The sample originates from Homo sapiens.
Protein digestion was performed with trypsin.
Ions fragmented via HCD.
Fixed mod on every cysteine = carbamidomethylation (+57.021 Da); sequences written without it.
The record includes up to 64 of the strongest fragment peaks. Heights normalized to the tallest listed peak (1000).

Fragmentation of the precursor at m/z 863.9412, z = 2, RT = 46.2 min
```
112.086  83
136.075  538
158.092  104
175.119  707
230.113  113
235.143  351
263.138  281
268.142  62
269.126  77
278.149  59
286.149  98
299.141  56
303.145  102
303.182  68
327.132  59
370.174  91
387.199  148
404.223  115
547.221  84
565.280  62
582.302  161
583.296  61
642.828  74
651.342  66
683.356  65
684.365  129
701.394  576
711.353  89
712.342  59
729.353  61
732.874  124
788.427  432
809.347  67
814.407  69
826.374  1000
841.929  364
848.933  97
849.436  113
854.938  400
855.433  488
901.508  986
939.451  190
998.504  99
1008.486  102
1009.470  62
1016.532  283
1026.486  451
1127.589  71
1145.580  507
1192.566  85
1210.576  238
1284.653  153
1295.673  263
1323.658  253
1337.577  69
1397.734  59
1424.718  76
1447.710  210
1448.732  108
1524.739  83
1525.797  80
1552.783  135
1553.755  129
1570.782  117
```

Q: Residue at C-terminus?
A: Arginine (R)

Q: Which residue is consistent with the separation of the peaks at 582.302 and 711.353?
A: Gap: 129.051 | Match: glutamate (E) | Residue mass: 129.043

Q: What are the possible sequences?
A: VYYREDLSPSITQR, probability 0.99

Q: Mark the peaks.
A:
175.12	y1
404.22	y3
701.39	y6
788.43	y7
901.51	y8
1016.53	y9
1145.58	y10
651.34	y11²⁺
732.87	y12²⁺
814.41	y13²⁺
263.14	b2
582.30	b4
711.35	b5
826.37	b6
939.45	b7
1026.49	b8
1210.58	b10
1323.66	b11
1424.72	b12
158.09	y1-NH3
286.15	y2-NH3
387.20	y3-NH3
684.37	y6-NH3
1284.65	y11-NH3
642.83	y11-NH3²⁺
1447.71	y12-NH3
565.28	b4-NH3
809.35	b6-NH3
1008.49	b8-H2O
1009.47	b8-NH3
1192.57	b10-H2O
235.14	a2
854.94	precursor-H2O²⁺
855.43	precursor-NH3²⁺
230.11	int(TQ)
299.14	int(YY-CO)
327.13	int(YY)
112.09	R-NH3 immonium
136.08	Y immonium